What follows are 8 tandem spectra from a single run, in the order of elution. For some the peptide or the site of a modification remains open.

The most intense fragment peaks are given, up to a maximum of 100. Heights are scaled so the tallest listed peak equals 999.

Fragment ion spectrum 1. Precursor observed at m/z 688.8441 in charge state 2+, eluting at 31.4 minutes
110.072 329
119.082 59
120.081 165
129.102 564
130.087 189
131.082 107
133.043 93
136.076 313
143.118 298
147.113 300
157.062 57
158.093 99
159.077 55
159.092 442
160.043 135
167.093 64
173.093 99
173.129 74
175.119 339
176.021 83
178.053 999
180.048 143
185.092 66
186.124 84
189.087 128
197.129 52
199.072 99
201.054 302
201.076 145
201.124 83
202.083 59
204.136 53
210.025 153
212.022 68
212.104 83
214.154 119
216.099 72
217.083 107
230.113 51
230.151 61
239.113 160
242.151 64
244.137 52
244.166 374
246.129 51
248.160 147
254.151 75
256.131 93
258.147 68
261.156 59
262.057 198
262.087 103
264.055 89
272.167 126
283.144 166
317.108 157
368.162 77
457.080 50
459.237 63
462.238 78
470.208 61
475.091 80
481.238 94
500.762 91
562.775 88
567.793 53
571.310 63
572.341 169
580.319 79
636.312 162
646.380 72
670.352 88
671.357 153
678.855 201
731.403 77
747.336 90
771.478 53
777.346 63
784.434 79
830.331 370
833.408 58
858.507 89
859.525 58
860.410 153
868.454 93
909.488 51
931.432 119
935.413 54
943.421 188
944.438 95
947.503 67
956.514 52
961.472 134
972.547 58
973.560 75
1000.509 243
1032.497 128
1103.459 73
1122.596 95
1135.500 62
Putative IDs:
* (cam)-GSDLYTLHTANK (0.30)
Fragment annotation:
110.072	imm H
129.102	y1-H2O
130.087	y1-NH3
136.076	imm Y
147.113	y1
202.083	b2
261.156	y2
317.108	b3
784.434	y7
944.438	b8
947.503	y8

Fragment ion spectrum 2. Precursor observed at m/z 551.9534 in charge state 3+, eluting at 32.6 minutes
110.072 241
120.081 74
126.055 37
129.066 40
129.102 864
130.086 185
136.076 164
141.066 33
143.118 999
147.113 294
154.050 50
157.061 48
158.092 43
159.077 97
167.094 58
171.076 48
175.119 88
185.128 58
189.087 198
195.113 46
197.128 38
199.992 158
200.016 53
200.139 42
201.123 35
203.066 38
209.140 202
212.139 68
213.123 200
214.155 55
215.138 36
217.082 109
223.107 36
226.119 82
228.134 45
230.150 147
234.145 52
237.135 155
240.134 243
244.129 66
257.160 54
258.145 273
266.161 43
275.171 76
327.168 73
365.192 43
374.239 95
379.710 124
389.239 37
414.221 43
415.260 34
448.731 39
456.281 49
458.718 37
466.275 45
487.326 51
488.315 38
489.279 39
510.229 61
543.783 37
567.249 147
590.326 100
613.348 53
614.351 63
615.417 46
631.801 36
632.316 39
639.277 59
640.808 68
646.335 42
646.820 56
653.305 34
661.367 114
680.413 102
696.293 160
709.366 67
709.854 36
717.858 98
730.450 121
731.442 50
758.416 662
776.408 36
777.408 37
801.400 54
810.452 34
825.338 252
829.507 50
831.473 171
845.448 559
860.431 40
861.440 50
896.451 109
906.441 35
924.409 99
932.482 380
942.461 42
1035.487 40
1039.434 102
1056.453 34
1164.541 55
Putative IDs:
* HVASDE(cam)EVDKIVQK (0.25)
* HVASD(cam)EEVDKIVQK (0.25)
* HVASDEE(cam)VDKIVQK (0.10)
* (cam)-HVASDEEVDKIVQK (0.05)
The fragments leave the site open.
Fragment annotation (best match):
110.072	imm H
129.102	y1-H2O
130.086	y1-NH3
147.113	y1
209.140	a2
237.135	b2
257.160	y2-H2O
258.145	y2-NH3
275.171	y2
374.239	y3
415.260	y7++
456.281	VDKI internal
487.326	y4
510.229	b5
615.417	y5
631.801	b11-H2O++
640.808	b11++
696.293	b6
709.366	y12++
730.450	y6
825.338	b7
829.507	y7
924.409	b8
1039.434	b9

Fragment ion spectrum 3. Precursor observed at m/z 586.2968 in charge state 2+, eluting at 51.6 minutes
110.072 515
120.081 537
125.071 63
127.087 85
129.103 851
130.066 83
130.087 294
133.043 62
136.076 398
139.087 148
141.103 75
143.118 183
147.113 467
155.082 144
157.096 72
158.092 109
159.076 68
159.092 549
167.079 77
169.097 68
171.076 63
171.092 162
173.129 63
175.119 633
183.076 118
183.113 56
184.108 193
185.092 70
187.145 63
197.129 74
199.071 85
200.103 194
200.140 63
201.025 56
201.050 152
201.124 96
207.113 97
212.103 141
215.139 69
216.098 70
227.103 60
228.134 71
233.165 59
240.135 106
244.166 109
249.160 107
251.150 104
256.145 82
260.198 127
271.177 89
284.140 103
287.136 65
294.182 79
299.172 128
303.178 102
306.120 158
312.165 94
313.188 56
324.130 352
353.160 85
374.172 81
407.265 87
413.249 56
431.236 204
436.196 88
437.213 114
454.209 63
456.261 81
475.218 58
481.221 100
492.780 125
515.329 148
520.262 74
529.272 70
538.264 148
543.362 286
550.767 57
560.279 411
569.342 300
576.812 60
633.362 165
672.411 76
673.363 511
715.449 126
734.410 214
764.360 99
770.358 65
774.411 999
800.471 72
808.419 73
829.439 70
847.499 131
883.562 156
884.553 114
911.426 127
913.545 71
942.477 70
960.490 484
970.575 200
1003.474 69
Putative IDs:
* (cam)-GPWTIEQGAR (0.80)
Fragment annotation:
158.092	y1-NH3
159.092	imm W
175.119	y1
184.108	a2
212.103	b2
303.178	y3
431.236	y4
481.221	b4-H2O
529.272	y9++
560.279	y5
673.363	y6
774.411	y7
942.477	y8-H2O
960.490	y8

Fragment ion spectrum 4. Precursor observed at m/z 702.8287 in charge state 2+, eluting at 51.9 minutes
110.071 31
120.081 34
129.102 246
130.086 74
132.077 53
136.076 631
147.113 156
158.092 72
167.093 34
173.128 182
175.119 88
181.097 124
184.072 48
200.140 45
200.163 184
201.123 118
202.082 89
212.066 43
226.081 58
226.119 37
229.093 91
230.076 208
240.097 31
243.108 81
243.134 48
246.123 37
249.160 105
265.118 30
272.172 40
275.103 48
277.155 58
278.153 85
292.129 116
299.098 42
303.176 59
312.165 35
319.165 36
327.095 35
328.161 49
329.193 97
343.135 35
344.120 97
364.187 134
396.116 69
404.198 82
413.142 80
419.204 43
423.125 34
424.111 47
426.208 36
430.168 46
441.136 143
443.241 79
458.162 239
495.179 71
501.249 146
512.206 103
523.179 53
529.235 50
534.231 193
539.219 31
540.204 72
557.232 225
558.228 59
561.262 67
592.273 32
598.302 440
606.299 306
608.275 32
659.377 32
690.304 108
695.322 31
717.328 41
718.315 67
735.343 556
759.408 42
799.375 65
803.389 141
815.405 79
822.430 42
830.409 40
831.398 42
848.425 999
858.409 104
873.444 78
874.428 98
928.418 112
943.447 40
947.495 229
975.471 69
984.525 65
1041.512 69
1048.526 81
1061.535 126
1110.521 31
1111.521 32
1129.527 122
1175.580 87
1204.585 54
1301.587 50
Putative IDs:
* GD(cam)NNVIEYNGPR (0.35)
* (cam)-GDNNVIEYNGPR (0.30)
The fragments leave the site open.
Fragment annotation (best match):
136.076	imm Y
158.092	y1-NH3
175.119	y1
202.082	a2
212.066	b2-H2O
229.093	NN internal
230.076	b2
243.134	IE internal
272.172	y2
312.165	y3-NH3
327.095	b3-NH3
328.161	NNV internal
329.193	y3
344.120	b3
426.208	y4-NH3
430.168	a4
441.136	b4-NH3
443.241	y4
458.162	b4
529.235	a5
539.219	b5-H2O
540.204	b5-NH3
557.232	b5
606.299	y5
717.328	y6-H2O
718.315	y6-NH3
735.343	y6
830.409	y7-H2O
831.398	y7-NH3
848.425	y7
947.495	y8
1061.535	y9
1175.580	y10

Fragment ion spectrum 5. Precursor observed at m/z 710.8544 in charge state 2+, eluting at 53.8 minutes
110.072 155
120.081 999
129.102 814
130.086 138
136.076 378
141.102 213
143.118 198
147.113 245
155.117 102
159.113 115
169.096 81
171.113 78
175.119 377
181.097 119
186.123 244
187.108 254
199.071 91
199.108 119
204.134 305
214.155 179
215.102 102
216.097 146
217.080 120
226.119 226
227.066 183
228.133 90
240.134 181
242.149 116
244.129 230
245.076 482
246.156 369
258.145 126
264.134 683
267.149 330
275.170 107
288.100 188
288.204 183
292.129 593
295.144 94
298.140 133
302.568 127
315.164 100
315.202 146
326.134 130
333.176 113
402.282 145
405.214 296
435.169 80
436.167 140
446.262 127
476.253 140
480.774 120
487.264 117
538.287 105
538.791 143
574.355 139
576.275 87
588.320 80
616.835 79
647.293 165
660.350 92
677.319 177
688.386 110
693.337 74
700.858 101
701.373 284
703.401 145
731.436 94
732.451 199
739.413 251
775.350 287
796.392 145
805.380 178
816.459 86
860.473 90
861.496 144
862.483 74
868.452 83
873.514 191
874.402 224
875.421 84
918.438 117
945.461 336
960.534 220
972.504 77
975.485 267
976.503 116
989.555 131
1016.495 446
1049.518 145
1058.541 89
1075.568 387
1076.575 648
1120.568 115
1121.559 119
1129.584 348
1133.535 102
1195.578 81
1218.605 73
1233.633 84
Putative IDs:
* (cam)-AYLAAVQC(cam)PTNR (0.70)
Fragment annotation:
136.076	imm Y
175.119	y1
242.149	AAV internal
264.134	a2
292.129	b2
405.214	b3
476.253	b4
487.264	y4
647.293	y5
775.350	y6
945.461	y8
1016.495	y9
1129.584	y10

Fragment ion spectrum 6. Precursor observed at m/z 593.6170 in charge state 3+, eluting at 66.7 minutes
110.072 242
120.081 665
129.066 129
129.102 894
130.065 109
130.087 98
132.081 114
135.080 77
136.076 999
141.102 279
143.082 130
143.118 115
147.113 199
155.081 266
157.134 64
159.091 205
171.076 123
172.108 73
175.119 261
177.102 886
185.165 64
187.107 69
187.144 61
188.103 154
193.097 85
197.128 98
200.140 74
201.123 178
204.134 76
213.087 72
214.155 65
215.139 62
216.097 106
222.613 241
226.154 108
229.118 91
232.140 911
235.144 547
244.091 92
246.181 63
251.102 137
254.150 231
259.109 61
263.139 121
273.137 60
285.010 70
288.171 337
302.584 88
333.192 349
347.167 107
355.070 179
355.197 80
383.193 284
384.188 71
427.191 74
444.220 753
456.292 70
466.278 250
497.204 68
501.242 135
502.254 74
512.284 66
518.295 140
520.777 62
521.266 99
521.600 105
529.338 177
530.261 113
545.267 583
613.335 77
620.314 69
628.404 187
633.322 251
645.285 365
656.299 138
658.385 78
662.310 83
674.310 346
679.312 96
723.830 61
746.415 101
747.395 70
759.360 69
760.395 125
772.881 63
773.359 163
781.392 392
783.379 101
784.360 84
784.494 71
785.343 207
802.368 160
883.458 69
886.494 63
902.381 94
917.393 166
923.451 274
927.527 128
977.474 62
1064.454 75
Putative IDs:
* (cam)-FKPGVEFDQETPDGR (0.70)
Fragment annotation:
120.081	imm F
175.119	y1
177.102	a1
222.613	y4++
232.140	y2
254.150	PGV internal
273.137	y5++
333.192	b2
347.167	y3
383.193	PGVE internal
427.191	y4-NH3
444.220	y4
530.261	PGVEF internal
545.267	y5
645.285	PGVEFD internal
656.299	y6-H2O
674.310	y6
723.830	y13++
784.360	y7-H2O
785.343	y7-NH3
802.368	y7
917.393	y8
977.474	b8
1064.454	y9

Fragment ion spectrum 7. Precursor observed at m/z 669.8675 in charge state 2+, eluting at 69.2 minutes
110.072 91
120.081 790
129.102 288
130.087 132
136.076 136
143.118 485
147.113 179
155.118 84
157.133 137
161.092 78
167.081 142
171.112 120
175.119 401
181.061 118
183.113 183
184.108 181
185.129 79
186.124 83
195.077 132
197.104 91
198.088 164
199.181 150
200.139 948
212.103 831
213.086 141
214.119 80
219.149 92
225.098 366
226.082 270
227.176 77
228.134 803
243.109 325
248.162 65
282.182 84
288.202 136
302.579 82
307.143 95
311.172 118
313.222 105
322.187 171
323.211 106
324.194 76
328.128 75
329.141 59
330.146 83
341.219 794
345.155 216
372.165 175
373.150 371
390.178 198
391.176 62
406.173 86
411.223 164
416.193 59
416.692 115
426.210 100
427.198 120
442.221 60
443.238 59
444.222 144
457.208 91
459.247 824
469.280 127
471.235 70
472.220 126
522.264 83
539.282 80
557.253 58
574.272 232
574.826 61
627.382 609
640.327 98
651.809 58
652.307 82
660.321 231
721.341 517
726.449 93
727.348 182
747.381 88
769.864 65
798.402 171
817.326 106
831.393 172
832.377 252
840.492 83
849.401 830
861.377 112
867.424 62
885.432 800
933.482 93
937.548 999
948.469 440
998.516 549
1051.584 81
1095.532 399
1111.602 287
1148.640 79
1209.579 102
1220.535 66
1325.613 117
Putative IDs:
* TSPNPNVPLELR picked at isotope +2 (0.90)
Fragment annotation:
161.092	a2
175.119	y1
288.202	y2
469.280	y8++
574.826	y10++
627.382	y5
726.449	y6
840.492	y7
937.548	y8
1051.584	y9
1148.640	y10

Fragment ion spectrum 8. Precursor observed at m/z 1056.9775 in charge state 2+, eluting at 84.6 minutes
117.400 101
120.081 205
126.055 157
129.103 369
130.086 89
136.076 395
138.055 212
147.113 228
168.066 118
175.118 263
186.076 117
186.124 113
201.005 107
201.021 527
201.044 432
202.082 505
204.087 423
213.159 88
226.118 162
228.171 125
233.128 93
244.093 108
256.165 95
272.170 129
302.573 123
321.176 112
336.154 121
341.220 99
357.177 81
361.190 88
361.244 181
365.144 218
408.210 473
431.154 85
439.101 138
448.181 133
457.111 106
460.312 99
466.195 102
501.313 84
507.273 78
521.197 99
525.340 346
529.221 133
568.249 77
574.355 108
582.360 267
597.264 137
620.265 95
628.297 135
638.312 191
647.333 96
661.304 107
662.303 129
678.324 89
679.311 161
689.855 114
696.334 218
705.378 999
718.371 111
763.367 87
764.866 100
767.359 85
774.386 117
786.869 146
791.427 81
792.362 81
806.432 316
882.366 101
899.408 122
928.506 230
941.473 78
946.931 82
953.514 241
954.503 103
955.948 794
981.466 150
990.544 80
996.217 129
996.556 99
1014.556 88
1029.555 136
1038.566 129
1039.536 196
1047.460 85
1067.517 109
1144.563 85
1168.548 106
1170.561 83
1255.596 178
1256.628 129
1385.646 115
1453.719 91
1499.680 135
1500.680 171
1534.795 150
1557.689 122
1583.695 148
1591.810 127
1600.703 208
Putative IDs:
* SNYTFDESTNFTPTVSSSK picked at isotope +1 (0.99)
Fragment annotation:
120.081	imm F
129.103	y1-H2O
130.086	y1-NH3
136.076	imm Y
147.113	y1
202.082	b2
321.176	y3
365.144	b3
408.210	y4
448.181	b4-H2O
466.195	b4
507.273	y5
705.378	y7
806.432	y8
946.931	y17-H2O++
955.948	y17++
1047.460	precursor-H2O++
1067.517	y10
1255.596	y12
1499.680	y14
1500.680	y14 13C

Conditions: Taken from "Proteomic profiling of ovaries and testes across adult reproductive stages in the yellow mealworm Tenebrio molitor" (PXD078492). Organism: Tenebrio molitor. Digestion: trypsin. Tandem mass spectra were obtained on Q Exactive HF by means of HCD fragmentation.